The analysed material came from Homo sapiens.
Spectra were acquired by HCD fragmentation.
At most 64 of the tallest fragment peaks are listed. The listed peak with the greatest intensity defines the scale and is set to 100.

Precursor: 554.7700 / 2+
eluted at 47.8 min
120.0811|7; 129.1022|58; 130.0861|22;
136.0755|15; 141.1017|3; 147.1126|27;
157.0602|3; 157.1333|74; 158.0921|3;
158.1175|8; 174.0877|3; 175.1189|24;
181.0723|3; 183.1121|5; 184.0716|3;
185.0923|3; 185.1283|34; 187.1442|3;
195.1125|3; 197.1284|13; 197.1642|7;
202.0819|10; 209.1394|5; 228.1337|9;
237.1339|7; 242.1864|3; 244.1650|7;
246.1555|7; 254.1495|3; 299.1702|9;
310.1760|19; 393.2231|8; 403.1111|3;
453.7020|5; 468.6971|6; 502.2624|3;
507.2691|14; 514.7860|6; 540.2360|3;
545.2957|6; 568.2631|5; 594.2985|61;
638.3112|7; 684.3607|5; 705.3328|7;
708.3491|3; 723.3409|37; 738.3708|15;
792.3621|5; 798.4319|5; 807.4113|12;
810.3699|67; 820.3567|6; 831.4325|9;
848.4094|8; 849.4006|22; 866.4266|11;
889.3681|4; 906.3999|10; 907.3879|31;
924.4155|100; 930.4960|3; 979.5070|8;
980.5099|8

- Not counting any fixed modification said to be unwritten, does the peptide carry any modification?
  No modifications to list.

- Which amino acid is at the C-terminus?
  Arginine (R).

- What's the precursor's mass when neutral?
  It is 1107.525 Da, since (m/z − 1.00728) × 2 gives that value.

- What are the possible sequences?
  ALNSESNFAR (prob. 0.99)

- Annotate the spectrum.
  175.1189 -> y1, 246.1555 -> y2, 393.2231 -> y3, 507.2691 -> y4, 594.2985 -> y5, 723.3409 -> y6, 810.3699 -> y7, 924.4155 -> y8, 185.1283 -> b2, 299.1702 -> b3, 158.0921 -> y1-NH3, 705.3328 -> y6-H2O, 792.3621 -> y7-H2O, 906.3999 -> y8-H2O, 907.3879 -> y8-NH3, 453.7020 -> y8-H2O++, 157.1333 -> a2, 174.0877 -> int(NS-CO), 184.0716 -> int(NS-H2O), 202.0819 -> int(NS), 228.1337 -> int(LN), 120.0811 -> imm. F

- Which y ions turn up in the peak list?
  y1, y2, y3, y4, y5, y6, y7 and y8.

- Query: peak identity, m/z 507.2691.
  The signal at m/z 507.2691 corresponds to y4, namely the last 4 residues (NFAR), charge 1+.

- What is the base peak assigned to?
  m/z 924.4155 corresponds to y8, i.e. the last 8 residues (NSESNFAR), charge 1+.